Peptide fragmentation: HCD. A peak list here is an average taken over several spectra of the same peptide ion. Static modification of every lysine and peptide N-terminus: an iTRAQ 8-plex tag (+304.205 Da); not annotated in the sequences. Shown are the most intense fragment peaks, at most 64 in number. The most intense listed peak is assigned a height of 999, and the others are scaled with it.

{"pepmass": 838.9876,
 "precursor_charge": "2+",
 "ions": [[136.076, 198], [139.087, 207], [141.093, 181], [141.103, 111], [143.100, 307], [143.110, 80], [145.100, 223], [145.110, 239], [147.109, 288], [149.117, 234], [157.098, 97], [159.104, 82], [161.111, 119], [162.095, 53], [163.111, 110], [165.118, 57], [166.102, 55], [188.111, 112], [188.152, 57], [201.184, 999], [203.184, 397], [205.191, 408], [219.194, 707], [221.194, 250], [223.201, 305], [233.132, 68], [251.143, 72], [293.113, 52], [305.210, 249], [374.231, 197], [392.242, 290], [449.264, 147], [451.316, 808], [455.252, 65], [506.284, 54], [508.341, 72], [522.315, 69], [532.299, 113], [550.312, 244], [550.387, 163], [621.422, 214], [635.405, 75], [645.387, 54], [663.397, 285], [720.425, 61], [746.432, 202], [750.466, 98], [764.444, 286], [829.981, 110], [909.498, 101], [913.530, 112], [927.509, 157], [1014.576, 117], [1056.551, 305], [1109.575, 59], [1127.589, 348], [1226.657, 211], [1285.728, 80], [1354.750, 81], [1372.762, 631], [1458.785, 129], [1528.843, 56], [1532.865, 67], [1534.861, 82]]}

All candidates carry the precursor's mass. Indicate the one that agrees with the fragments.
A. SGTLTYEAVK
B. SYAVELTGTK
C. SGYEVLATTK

The answer is A.

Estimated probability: 99%
Peak annotations: 451.32 y1, 1127.59 b8, 1056.55 b7, 392.24 b1, 764.44 b5, 663.40 b4, 305.21 tag ion, 550.31 b3, 621.42 y3, 1226.66 b9, 746.43 b5-H2O, 136.08 Y immonium, 550.39 y2, 927.51 b6, 449.26 b2, 1014.58 y6, 532.30 b3-H2O, 913.53 y5, 829.98 prec-H2O++, 909.50 b6-H2O, 750.47 y4, 1285.73 y9, 635.41 a4, 522.32 a3, 1109.58 b8-H2O, 645.39 b4-H2O